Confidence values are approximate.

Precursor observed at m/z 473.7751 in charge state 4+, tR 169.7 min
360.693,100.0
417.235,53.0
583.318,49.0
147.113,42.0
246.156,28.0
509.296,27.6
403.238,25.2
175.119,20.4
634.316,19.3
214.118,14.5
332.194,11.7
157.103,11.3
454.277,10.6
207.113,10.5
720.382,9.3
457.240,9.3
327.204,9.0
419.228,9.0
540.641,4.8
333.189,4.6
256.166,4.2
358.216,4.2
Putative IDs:
  RSPIEHLLALKDC[Carbamidomethyl]LVK 0.90
Modifications: carbamidomethylation on C13 | Elemental formula: C84H146N24O23S | Calculated mass: 1891.0713 Da | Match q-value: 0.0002 | Protein's organism: Pseudomonas putida | Precursor neutral mass: 1891.071 Da | Residues whose order the peaks leave open: R1-I4, L8-A9, L10-K11, D12-V15
Peak labels:
b6^2: 360.693
b7^2: 417.235
b5: 583.318
y1: 147.113
b9^2: 509.296
y5: 634.316
b4: 454.277
b6: 720.382

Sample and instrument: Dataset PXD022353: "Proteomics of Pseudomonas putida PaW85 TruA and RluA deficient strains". Sample from Pseudomonas putida KT2440. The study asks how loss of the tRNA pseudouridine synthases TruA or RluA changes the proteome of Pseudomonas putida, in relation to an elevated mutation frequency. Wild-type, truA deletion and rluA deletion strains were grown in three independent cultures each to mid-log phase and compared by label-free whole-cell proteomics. Recorded for this sample: strain: PaW85 (KT2440 isogenic); material: whole cells; genotype: rluA deletion; medium: M9 glucose + casamino acids; time: mid-log phase. Digestion was done with trypsin. The measurements were made on LTQ Orbitrap XL.